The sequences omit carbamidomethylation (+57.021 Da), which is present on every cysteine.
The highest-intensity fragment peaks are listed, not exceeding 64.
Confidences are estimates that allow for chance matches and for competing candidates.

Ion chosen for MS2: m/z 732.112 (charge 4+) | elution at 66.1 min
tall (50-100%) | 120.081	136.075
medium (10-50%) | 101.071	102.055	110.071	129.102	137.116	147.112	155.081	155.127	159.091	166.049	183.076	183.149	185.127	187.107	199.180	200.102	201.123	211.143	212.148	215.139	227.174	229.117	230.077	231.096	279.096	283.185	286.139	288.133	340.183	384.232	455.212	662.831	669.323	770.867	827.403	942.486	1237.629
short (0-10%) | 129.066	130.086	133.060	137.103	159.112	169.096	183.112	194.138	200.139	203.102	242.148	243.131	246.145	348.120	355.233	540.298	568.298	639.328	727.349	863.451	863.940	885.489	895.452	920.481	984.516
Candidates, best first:
  AQPLEDLAGFTELSETSGHTQESLTAGK(+8)	fairly confident
Modifications: a heavy SILAC label on K28; Formula: C118[13C]6H197N31[15N]2O48; Calculated mass: 2924.4131 Da; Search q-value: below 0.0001; Protein's organism: Homo sapiens; Neutral mass: 2924.419 Da
Marked peaks: y1 +K(+8) = 155.127, y2 +G = 212.148, y3 +A = 283.185, y4 +T = 384.232, y13++ = 662.831, y14++ +E = 727.349, y15++ +S = 770.867, y16++ +L = 827.403, b2 +AQ = 200.102, b9 = 895.452, y1-H2O = 137.116, y2-H2O = 194.138, b2-NH3 = 183.076, internal-LAG = 242.148, internal-PLE = 340.183, internal-PLED = 455.212, internal-PLEDL = 568.298, internal-PLEDLA = 639.328, imm(Q) = 101.071, imm(E) = 102.055, imm(H) = 110.071, imm(F) = 120.081

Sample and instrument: Species of origin: Homo sapiens. Recorded for this sample: strain: HEK293T; material: nuclear extract pull-down; extract: mononucleosome pull-down, in-gel digest; bait: H2AK119ub1 mononucleosome and unmodified H2A mononucleosome mixed. Proteolysis: trypsin. Fragmentation: HCD; instrument: Q Exactive.